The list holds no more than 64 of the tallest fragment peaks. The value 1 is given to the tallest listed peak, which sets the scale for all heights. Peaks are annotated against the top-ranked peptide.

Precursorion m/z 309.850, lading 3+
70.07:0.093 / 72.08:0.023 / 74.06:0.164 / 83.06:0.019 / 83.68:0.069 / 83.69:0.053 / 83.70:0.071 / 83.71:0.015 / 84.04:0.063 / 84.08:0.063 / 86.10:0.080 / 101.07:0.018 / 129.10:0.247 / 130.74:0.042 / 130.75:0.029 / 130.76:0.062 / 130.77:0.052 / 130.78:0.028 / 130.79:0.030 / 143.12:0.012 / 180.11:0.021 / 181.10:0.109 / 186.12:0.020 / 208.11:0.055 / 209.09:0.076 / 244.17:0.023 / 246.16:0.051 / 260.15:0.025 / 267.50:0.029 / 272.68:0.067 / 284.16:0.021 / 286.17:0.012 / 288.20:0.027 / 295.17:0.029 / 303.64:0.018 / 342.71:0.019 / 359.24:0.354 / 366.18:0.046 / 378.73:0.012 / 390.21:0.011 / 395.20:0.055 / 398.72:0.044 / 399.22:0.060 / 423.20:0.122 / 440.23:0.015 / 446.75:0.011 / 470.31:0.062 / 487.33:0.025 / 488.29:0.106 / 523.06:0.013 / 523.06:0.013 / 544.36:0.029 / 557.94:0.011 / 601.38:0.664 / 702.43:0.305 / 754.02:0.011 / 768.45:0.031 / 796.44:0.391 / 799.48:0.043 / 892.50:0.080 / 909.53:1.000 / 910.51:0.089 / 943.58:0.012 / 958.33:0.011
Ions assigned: 288.20: y2, 359.24: y3, 487.33: y4, 244.17: y4^2, 544.36: y5, 272.68: y5^2, 601.38: y6, 702.43: y7, 799.48: y8, 796.44: b8, 398.72: b8^2, 470.31: y4-NH3, 342.71: y7-H2O^2, 208.11: b2-H2O, 209.09: b2-NH3, 366.18: b4-H2O, 423.20: b5-H2O, 390.21: b8-NH3^2, 101.07: a1, 768.45: a8, 186.12: internal-GK, 70.07: imm. P, 74.06: imm. T, 84.04: imm. Q-NH3, 84.08: imm. K-NH3, 86.10: imm. L/I
Top hit: QPTGGKARL
P(correct): 99%
Alternative assignments: none
Calculated monoisotopic mass: 926.5298 Da; Share of listed intensity explained: 53%; Cleavages seen: 8 of 8; Residues the ladder does not order: none

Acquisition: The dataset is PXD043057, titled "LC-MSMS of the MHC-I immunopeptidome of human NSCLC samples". The specimen is from Homo sapiens. Conditions of this sample: material: lung tumor tissue; clinical group: non-small cell lung carcinoma; extract: MHC class I immunoprecipitation (W6/32), eluted peptides. The samples were not digested with a protease. For these measurements the instrument was orbitrap.